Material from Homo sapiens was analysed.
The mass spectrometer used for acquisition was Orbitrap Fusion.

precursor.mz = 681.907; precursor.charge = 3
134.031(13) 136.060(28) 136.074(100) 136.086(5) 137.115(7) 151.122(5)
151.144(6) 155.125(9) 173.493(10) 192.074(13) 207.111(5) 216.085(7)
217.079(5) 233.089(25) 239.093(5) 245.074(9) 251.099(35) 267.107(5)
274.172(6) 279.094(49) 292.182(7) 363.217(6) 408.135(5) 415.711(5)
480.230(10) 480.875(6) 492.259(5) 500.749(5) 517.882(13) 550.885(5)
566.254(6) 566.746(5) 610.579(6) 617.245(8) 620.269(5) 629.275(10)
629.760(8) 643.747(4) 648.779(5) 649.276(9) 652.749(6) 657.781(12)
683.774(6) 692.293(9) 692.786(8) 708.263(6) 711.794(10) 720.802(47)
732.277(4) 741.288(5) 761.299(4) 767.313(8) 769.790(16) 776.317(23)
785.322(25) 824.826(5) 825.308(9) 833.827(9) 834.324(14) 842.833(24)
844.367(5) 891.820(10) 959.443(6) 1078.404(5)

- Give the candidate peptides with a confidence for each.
  YDEGS(ph)GGS(ph)GDEGR(+10)DEAHK(+8)
Reliability: 0.99

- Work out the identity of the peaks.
  imm. Y = 136.074 | y1-H2O+ = 137.115 | y1+ = 155.125 | int DE-CO = 217.079 | int DE = 245.074 | a2+ = 251.099 | y2-H2O+ = 274.172 | b2+ = 279.094 | y2+ = 292.182 | y3+ = 363.217 | b3+ = 408.135 | y7++ = 415.711 | y8++ = 480.230 | y4+ = 492.259 | y10++ = 566.254 | y10++ iso1 = 566.746 | y12-H3PO4++ = 629.275 | y13-H3PO4++ = 657.781 | y14-H3PO4++ = 741.288 | y15-H3PO4++ = 769.790 | y17-H3PO4++ = 891.820